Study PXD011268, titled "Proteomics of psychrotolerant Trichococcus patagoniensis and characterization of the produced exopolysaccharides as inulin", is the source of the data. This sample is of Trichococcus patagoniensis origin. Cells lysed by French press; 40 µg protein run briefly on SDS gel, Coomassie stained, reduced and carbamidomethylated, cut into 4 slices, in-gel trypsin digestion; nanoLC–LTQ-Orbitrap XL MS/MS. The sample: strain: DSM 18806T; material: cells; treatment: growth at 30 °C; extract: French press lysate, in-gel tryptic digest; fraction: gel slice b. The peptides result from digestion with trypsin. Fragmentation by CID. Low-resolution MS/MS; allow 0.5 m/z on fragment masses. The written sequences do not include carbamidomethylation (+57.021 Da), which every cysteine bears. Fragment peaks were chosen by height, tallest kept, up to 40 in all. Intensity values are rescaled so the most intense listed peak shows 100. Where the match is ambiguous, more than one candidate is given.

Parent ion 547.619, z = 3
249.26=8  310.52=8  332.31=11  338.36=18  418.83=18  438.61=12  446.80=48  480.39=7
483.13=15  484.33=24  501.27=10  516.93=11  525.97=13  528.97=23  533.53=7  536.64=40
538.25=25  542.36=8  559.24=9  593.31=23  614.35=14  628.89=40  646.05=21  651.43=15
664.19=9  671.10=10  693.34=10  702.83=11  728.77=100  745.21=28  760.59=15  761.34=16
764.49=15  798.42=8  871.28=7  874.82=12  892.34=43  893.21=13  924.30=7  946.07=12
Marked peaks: 338.36 [y2], 480.39 [y14-H2O³⁺], 536.64 [y10²⁺], 593.31 [y11²⁺], 628.89 [y12²⁺], 693.34 [y13²⁺ or y6-NH3], 728.77 [y14²⁺], 764.49 [y15²⁺]
Proposed peptides:
1) IAAEAIAGHPSAVDYR: near certain
Modifications: none; Elemental formula: C72H113N21O23; Monoisotopic mass: 1639.8318 Da; Bond coverage: 6 of 15; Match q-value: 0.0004; Species: Trichococcus patagoniensis; Precursor neutral mass: 1639.835 Da; Residues the ladder does not order: A3-E4, A7-D14, Y15-R16